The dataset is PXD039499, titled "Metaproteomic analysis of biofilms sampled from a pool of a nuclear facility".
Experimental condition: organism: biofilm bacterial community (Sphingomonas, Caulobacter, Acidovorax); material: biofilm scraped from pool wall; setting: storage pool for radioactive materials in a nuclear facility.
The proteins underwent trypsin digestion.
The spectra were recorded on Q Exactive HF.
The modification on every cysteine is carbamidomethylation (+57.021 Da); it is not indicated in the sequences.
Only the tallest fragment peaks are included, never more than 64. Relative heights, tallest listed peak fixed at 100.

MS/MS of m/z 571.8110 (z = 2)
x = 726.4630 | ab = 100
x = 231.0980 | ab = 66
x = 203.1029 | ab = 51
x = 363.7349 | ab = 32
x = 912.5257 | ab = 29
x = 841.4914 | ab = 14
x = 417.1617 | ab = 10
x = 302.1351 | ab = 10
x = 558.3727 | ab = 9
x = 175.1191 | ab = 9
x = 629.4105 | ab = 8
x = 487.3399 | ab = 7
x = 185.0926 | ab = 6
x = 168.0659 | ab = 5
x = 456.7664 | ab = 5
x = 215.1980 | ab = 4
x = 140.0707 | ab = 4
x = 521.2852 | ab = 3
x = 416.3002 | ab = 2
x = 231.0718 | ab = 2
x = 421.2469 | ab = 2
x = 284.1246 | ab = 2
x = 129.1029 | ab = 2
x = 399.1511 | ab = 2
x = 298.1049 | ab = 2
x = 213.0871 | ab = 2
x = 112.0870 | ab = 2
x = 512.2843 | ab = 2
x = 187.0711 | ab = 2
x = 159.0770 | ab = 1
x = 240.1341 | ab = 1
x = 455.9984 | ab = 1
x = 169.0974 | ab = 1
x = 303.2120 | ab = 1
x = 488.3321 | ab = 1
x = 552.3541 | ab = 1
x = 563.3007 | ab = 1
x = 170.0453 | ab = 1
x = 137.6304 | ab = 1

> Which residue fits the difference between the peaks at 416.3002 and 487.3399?
The difference is 71.0397, which corresponds to alanine (A), residue mass 71.0371.

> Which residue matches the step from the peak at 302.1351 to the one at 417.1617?
The gap equals 115.0266 and corresponds to aspartate (D), which has a residue mass of 115.0269.

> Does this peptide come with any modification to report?
None.

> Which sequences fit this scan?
{"TEADPAAAIKR": "99%"}

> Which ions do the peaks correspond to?
175.1191 (y1); 303.2120 (y2); 416.3002 (y3); 487.3399 (y4); 558.3727 (y5); 629.4105 (y6); 726.4630 (y7); 363.7349 (y7^2+); 841.4914 (y8); 421.2469 (y8^2+); 912.5257 (y9); 456.7664 (y9^2+); 521.2852 (y10^2+); 231.0980 (b2); 302.1351 (b3); 417.1617 (b4); 512.2843 (y10-18^2+); 213.0871 (b2-18); 284.1246 (b3-18); 399.1511 (b4-18); 203.1029 (a2); 563.3007 (precursor-17^2+); 159.0770 (internal-AD-28); 169.0974 (internal-PA); 187.0711 (internal-AD); 240.1341 (internal-PAA); 552.3541 (internal-PAAAIK); 112.0870 (immonium R-17)

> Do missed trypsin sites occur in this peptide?
1 found, after K10.

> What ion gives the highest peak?
At m/z 726.4630 the ion is y7, which denotes the last 7 residues (PAAAIKR), charge 1+.